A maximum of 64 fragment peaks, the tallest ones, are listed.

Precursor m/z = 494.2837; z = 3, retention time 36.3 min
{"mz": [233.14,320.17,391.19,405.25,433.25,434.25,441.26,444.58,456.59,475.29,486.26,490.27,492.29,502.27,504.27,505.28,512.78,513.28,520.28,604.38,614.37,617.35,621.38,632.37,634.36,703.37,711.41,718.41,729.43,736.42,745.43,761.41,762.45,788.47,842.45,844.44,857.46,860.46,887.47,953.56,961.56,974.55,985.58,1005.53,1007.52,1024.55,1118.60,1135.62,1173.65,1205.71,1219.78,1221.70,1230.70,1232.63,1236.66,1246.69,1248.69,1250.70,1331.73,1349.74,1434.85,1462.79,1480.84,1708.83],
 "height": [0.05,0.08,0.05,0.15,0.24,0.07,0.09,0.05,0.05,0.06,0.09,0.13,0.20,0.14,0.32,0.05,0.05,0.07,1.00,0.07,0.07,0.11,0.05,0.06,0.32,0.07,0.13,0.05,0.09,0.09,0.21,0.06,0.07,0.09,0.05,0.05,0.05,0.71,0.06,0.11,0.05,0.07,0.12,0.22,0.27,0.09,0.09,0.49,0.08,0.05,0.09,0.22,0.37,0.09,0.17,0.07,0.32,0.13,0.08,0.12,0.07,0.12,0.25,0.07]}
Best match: RYISPKDFKITI 0.99
Monoisotopic mass: 1479.8449 Da
Precursor mass error: -10.6 ppm
Matched intensity: 60%
Bond coverage: 9 of 11
Observed mass: 1479.829 Da
Order not fixed by the main ion series: R1-Y2, P5-K6
Peak identities:
mz,ion
320.17,b2
391.19,internal KDF
405.25,a3
433.25,b3
434.25,b3 isotope
492.29,a4
502.27,b4-H2O
504.27,b8 2+
520.28,b4
718.41,y6-H2O
729.43,internal PKDFKI
736.42,y6
745.43,b6
842.45,b7-H2O
860.46,b7
961.56,y8
1007.52,b8
1118.60,b9-NH3
1135.62,b9
1230.70,b10-H2O
1248.69,b10
1331.73,b11-H2O
1349.74,b11
1480.84,p

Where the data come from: The sample was sourced from Homo sapiens. Sample conditions: material: pleural effusion cells; clinical group: epithelioid malignant pleural mesothelioma; extract: HLA class I peptides (W6/32 immunoprecipitation). Which protease was used? None; the peptides were measured undigested. Spectra from Bruker Daltonics timsTOF series.